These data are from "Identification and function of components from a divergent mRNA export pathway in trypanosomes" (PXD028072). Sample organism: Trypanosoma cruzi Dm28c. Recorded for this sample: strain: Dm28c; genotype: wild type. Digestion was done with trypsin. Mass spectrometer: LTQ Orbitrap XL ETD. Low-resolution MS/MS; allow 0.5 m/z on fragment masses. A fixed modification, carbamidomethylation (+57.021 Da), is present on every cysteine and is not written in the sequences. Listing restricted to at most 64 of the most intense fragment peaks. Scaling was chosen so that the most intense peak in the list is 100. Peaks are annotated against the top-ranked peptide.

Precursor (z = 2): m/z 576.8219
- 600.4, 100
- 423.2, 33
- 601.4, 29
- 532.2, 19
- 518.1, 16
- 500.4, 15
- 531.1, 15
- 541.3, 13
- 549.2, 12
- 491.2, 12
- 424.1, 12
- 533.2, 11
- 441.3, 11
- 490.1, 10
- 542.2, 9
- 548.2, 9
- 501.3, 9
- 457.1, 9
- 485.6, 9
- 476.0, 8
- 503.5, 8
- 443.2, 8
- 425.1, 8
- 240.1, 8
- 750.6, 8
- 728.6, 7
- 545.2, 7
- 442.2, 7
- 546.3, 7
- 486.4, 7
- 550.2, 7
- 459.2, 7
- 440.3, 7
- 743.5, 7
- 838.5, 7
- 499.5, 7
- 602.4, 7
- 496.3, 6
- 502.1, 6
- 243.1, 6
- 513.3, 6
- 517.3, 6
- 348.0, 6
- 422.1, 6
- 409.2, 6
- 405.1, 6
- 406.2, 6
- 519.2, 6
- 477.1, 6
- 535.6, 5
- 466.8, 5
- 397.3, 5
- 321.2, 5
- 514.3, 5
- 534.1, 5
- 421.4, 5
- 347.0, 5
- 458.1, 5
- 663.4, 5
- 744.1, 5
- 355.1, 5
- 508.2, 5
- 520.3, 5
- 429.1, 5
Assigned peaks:
ion	m/z
y6+	600.4
y7+ +K	728.6
a4+	397.3
y6+ iso1	601.4
Assignment: (-17.03)-QALEKPGGLTR [85%]
Calculated monoisotopic mass: 1151.6299 Da; Bonds covered: 2 of 10; Order not fixed by the main ion series: Q1-E4, P6-R11